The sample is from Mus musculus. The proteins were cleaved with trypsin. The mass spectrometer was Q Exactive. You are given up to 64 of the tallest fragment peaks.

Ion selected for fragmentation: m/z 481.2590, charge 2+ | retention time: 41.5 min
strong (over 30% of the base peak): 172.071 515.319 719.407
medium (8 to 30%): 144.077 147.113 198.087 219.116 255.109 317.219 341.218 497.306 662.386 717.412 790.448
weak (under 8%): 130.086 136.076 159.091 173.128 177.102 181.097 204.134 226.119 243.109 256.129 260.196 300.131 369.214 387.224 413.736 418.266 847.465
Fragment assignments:
130.09: y1-NH3
144.08: a2
147.11: y1
172.07: b2
243.11: b3
256.13: int. PTG
260.20: y2
300.13: b4
317.22: y3
369.21: int. PTGL
418.27: y4
497.31: y5-H2O
515.32: y5
662.39: y6
719.41: y7
790.45: y8
847.47: y9
Matches:
1. [Carbamidomethyl]-GGAGFPTGLK	highly likely, 90%
Modified residues: carbamidomethylation on the N-terminus
Molecular formula: C43H68N12O13
Calculated monoisotopic mass: 960.5029 Da
Intensity explained: 75%
Source protein: NADH dehydrogenase [ubiquinone] flavoprotein 1, mitochondrial (Ndufv1, Q91YT0)
Residues: 89-98
Stretches of unproven order: none